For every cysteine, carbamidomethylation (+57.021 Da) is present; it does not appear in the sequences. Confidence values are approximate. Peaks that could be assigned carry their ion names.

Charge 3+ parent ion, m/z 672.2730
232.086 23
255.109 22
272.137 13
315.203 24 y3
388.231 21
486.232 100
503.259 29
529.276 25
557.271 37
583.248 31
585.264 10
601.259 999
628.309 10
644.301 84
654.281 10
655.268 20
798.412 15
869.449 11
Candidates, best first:
1. ACVNCEADKDDCFDPAK (0.60)
Neutral mass: 2013.797 Da

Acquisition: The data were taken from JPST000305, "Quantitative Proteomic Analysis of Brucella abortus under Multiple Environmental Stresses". Sample from Brucella abortus. Experimental condition: strain: 104-M; material: cells. Digest: trypsin. Measurements were performed with Q Exactive as the instrument.